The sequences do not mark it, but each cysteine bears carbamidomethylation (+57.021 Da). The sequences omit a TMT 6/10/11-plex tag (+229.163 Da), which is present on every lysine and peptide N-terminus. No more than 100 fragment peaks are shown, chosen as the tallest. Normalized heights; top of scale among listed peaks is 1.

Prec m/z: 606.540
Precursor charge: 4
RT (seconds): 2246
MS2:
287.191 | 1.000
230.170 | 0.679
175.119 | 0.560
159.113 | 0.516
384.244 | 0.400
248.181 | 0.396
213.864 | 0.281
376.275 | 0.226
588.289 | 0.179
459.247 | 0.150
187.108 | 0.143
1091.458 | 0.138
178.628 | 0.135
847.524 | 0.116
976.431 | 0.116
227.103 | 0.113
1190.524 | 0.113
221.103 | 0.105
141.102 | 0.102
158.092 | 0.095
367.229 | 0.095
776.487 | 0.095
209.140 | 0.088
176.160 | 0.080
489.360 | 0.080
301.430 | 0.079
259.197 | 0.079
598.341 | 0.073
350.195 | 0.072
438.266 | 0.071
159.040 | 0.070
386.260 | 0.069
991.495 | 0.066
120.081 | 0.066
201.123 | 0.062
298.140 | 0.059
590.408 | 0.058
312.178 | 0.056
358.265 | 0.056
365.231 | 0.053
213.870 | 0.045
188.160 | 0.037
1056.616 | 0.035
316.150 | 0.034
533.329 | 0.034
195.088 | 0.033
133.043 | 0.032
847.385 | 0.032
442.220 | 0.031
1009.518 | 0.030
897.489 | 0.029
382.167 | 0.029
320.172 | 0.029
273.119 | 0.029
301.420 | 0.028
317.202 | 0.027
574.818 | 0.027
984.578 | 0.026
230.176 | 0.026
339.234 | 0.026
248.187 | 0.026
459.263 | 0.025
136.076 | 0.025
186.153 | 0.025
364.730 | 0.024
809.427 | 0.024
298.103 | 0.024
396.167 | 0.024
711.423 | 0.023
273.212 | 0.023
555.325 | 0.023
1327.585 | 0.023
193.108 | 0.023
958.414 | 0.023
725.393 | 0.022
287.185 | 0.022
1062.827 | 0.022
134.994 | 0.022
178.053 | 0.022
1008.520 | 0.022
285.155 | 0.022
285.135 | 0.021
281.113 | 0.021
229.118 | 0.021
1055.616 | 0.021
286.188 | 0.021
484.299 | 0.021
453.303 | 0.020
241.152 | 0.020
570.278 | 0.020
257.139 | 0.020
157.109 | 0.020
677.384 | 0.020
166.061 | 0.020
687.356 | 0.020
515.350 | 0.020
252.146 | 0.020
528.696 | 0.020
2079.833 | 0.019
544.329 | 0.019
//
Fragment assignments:
175.119	y1
312.178	y2
459.247	y3
588.289	y4
687.356	y5
847.385	y6
976.431	y7
1091.458	y8
1190.524	y9
1327.585	y10
287.191	b1
384.244	b2
157.109	y1-H2O
158.092	y1-NH3
442.220	y3-NH3
570.278	y4-H2O
958.414	y7-H2O
259.197	a1
453.303	a3
273.119	int TNG
120.081	immonium F
133.043	immonium C(cam)
230.170	whole tag
Hits: {"GPPPTNGVM(+15.99)HVDECVEFHR": "98%"}
PTMs: oxidation on M9 | Chemical formula: C101[13C]4H160N29[15N]O32S2 | Theoretical neutral mass: 2422.1361 Da | Bonds covered: 12 of 18 | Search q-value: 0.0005 | From protein: Cytoplasmic FMR1-interacting protein 2 (Cyfip2, Q5SQX6) | Order not fixed by the main ion series: P3-M9

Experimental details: The sample was prepared from Mus musculus. The sample: run type: fraction series; material: hippocampus; time: 12 months of age; extract: RIPA-insoluble fraction (8 M urea, 2% SDS); tmt mix: wild type and N40K transgenic; fraction: 29. Digestion was done with trypsin. The fragmentation method was HCD, and the measurements were made on Q Exactive HF.